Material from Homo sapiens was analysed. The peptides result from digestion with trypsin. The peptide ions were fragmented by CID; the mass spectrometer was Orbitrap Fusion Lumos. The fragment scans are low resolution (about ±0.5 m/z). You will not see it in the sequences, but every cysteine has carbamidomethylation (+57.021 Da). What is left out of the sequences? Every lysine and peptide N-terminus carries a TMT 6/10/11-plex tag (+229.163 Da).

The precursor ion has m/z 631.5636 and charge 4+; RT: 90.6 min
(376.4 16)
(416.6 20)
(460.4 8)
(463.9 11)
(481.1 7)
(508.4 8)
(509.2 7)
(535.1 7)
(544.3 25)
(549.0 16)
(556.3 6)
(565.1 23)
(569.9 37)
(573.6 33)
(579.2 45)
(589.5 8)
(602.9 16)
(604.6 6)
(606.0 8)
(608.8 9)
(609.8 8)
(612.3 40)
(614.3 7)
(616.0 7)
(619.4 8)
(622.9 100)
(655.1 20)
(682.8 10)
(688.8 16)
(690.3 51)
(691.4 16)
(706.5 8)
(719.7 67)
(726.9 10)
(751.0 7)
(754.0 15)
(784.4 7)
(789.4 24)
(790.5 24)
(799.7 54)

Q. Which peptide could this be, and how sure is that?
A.
1. KEDEGQYECHVTEWVR, probability 99%

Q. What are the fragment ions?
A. 719.7 is b8^2+ | 799.7 is b9^2+ | 690.3 is y5 | 579.2 is b10^3+ | 612.3 is b11^3+ | 573.6 is b6^2+ | 544.3 is y8^2+ | 789.4 is y6 | 565.1 is y13^3+ | 655.1 is b7^2+ | 691.4 is y5 isotope | 754.0 is y11^2+ | 463.9 is y7^2+ | 608.8 is y9^2+ | 589.5 is y4 | 460.4 is y3 | 481.1 is b4^2+

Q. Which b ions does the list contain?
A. b4, b6, b7, b8, b9, b10 and b11.

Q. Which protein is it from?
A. Immunoglobulin superfamily member 3 (IGSF3, O75054), residues 503 to 518.

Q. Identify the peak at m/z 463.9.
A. The ion y7^2+ gives the peak at m/z 463.9; it corresponds to the last 7 residues (HVTEWVR), charge 2+.

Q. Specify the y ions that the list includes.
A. y3, y4, y5, y6, y7, y8, y9, y11 and y13.